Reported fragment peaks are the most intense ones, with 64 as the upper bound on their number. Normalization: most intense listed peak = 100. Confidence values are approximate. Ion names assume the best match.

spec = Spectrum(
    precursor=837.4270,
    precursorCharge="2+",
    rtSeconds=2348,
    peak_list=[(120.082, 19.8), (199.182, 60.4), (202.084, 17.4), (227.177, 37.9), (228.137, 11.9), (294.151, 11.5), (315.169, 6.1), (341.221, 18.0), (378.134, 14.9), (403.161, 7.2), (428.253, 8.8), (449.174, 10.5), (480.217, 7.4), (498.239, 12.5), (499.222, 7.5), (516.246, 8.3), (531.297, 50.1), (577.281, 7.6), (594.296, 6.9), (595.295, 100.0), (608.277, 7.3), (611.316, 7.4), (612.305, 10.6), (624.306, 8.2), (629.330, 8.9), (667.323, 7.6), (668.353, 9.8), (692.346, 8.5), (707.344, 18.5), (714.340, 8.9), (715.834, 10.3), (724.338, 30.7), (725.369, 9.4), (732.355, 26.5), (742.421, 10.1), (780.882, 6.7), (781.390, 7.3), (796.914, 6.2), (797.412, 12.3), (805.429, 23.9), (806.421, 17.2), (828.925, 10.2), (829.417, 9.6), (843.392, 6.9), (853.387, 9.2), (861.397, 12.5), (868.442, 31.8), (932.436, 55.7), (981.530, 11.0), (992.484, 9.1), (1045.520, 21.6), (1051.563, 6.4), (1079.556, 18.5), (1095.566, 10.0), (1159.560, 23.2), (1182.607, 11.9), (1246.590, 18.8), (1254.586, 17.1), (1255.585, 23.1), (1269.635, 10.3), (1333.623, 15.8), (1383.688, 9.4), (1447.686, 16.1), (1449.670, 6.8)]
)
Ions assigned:
294.15,y2 +M[Oxidation]K
498.24,y4 +GF
595.30,y5 +P
732.36,y6 +H
861.40,y7 +E
932.44,y8 +A
1045.52,y9 +I
1159.56,y10 +N
1246.59,y11 +S
1333.62,y12 +S
667.32,y12++
1447.69,y13 +N
724.34,y13++
780.88,y14++ +L
227.18,b2 +LL
341.22,b3 +N
428.25,b4 +S
629.33,b6 +SN
742.42,b7 +I
1079.56,b10 +AEH
531.30,y5-CH4SO
668.35,y6-CH4SO
843.39,y7-H2O
868.44,y8-CH4SO
1095.57,y10-CH4SO
1269.64,y12-CH4SO
692.35,y13-CH4SO++
715.83,y13-NH3++
611.32,b6-H2O
612.31,b6-NH3
199.18,a2
1051.56,a10
805.43,parent-CH4SO++
202.08,int(NS)
228.14,int(LN)
315.17,int(LNS)
403.16,int(NSSN)
120.08,imm F
781.39,y14++ iso1
Candidates, best first: {"LLNSSNIAEHPGFM[Oxidation]K": "99%"}
Precursor error: +9.0 ppm
From protein: CCR4-NOT transcription complex subunit 10 (CNOT10, Q9H9A5)
Protein positions: 272-286
Precursor neutral mass: 1672.839 Da

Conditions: Material from Homo sapiens was analysed. Proteins were cut into peptides with trypsin. These are HCD spectra.